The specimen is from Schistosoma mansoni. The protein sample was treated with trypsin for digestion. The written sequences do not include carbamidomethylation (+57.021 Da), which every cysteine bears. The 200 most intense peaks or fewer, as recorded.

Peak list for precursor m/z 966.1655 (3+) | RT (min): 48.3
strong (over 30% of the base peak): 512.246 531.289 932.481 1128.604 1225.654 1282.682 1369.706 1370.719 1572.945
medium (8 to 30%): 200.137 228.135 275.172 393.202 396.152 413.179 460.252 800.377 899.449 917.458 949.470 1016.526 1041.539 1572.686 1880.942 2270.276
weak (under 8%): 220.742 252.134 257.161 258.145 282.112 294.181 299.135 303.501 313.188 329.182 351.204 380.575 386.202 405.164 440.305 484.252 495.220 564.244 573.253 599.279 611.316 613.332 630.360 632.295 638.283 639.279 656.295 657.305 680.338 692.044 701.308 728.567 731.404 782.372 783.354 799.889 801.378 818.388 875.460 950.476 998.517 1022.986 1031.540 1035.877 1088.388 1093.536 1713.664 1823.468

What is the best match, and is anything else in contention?
NITSTN[Deamidated]SVVVPSGGNVSGPPVGSGTVAGQQK (confidence 95%)

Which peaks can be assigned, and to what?
200.14: a2 | 228.14: b2 | 252.13: internal GPP | 257.16: y2-18 | 258.15: y2-17 | 275.17: y2 | 294.18: internal PPV | 299.14: internal PSGG | 329.18: b3 | 351.20: internal GPPV | 386.20: y3-17 | 405.16: internal TSTN[Deamidated] | 413.18: internal PSGGN | 460.25: y4 | 512.25: internal PSGGNV | 531.29: y5 | 613.33: y13^2 | 630.36: y6 | 632.30: b6 | 701.31: b7-18 | 731.40: y7 | 800.38: b8-18 | 801.38: b8-18 13C | 818.39: b8 | 875.46: y9 | 899.45: b9-18 | 917.46: b9 | 932.48: y10 | 998.52: b10-18 | 1016.53: b10 | 1031.54: y11 | 1128.60: y12 | 1225.65: y13 | 1282.68: y14 | 1369.71: y15 | 1370.72: y15 13C | 1880.94: y21